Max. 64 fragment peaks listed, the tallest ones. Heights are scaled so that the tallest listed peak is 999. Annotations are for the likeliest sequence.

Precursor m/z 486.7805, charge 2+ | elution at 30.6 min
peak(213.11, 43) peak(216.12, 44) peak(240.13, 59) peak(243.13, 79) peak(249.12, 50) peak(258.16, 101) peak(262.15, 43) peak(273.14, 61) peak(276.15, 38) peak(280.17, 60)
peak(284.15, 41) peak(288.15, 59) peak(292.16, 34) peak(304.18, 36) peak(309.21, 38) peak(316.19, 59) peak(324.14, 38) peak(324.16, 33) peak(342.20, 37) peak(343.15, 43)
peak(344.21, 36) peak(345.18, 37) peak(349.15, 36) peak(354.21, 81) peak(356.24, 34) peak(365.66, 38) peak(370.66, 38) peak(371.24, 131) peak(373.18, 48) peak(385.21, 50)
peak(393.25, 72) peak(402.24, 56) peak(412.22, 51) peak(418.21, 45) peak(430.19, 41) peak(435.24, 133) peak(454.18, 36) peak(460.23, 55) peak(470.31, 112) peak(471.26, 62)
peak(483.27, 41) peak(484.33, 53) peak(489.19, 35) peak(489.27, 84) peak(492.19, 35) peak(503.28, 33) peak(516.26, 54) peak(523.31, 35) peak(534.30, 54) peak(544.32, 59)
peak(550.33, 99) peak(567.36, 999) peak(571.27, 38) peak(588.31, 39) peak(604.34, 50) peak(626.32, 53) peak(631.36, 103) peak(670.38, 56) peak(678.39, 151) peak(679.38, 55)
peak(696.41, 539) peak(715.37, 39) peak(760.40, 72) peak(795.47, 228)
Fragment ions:
  435.24 y3
  534.30 y4
  631.36 y5
  316.19 y5++
  760.40 y6
  342.20 b3
  258.16 y2-CH4SO
  371.24 y3-CH4SO
  418.21 y3-NH3
  470.31 y4-CH4SO
  567.36 y5-CH4SO
  696.41 y6-CH4SO
  795.47 y7-CH4SO
Best match: IVEPVLM(ox)R
Certainty: 90%
Modifications: oxidation on M7; Calculated monoisotopic mass: 971.5474 Da; Backbone bonds with an ion: 4 of 7; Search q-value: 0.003; Observed mass: 971.546 Da; Order not fixed by the main ion series: I1-V2, L6-R8

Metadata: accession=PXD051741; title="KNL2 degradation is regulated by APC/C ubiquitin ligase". This sample is of Arabidopsis thaliana origin. Experimental condition: extract: IgG bead affinity purification, in-gel tryptic digest. Digestion of the proteins employed trypsin. These spectra were measured on maXis.